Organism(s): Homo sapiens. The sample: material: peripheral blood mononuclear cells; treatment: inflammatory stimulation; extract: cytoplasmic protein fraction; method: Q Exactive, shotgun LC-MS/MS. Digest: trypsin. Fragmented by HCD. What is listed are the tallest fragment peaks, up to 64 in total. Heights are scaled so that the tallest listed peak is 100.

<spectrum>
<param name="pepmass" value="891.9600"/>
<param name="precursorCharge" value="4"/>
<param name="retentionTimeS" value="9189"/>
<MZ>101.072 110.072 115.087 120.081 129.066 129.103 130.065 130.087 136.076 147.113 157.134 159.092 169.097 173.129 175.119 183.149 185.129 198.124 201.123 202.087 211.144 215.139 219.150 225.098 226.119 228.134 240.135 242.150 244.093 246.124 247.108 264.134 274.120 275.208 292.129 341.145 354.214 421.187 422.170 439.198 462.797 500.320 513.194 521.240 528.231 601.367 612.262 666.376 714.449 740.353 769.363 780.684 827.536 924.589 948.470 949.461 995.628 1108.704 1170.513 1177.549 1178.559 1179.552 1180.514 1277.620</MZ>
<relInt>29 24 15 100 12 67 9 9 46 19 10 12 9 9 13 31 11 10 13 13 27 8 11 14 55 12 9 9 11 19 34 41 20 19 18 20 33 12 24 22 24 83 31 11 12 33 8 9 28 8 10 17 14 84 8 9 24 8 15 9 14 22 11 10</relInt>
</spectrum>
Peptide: QYFVQWC[+57.0215]ADRNFTKPQDGDVIAPLITPQKK isolated at M+1
Estimated confidence: 0.85
Formula: C162H247N43O46S
Cleavages seen: 11 of 29
Fragment annotation:
101.072,a(1)
120.081,Imm-F
129.103,y(1)-H2O
130.087,y(1)-NH3
136.076,Imm-Y
147.113,y(1)
157.134,internal IA-CO
159.092,Imm-W
169.097,internal AP
183.149,internal PL-CO
185.129,internal IA
198.124,internal PQ-CO
211.144,internal PL
215.139,internal IT
226.119,internal PQ
228.134,internal VQ
242.150,y(4)-NH3(2+)
244.093,internal QD
264.134,a(2)
274.120,b(2)-H2O
275.208,y(2)
292.129,b(2)
341.145,internal PQD
354.214,internal KPQ
421.187,b(3)-H2O
422.170,b(3)-NH3
439.198,b(3)
462.797,y(8)(2+)
500.320,y(4)
513.194,internal PQDGD
521.240,b(4)-NH3
601.367,y(5)
612.262,internal PQDGDV
714.449,y(6)
827.536,y(7)
924.589,y(8)
995.628,y(9)
1108.704,y(10)
1170.513,b(19)-NH3(2+)